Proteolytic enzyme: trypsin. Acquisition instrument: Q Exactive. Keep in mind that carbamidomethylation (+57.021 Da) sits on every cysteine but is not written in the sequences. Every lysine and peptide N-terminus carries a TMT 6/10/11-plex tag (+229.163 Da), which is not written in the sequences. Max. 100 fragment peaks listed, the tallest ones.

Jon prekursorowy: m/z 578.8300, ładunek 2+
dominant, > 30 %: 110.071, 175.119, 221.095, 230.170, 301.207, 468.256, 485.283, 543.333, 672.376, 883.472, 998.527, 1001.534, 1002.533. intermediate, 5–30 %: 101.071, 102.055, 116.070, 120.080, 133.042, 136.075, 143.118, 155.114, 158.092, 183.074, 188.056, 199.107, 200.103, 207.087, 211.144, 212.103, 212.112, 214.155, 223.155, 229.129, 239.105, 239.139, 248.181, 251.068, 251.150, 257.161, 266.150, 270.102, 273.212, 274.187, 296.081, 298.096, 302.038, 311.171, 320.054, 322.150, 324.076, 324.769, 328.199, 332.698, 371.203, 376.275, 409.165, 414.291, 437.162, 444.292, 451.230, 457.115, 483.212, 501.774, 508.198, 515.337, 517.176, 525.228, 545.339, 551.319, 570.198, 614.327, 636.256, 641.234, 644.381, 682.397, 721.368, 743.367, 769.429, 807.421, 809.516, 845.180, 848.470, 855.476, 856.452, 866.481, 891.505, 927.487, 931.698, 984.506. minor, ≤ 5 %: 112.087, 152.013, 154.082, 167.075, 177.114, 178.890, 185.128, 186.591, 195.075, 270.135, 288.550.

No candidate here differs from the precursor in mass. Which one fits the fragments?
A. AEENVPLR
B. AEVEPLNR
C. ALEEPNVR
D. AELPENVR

The answer is C. How many b and y ions match? 3 for A, 3 for B, 12 for C and 8 for D.

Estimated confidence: 99%
Annotated peaks: 102.055 (E immonium), 112.087 (R-17 immonium), 158.092 (y1-17), 175.119 (y1), 230.170 (whole tag), 257.161 (y2-17), 273.212 (a1), 274.187 (y2), 301.207 (b1), 311.171 (internal PNV), 371.203 (y3-17), 414.291 (b2), 468.256 (y4-17), 485.283 (y4), 515.337 (a3), 543.333 (b3), 614.327 (y5), 644.381 (a4), 672.376 (b4), 743.367 (y6), 769.429 (b5), 855.476 (a6), 856.452 (y7), 883.472 (b6)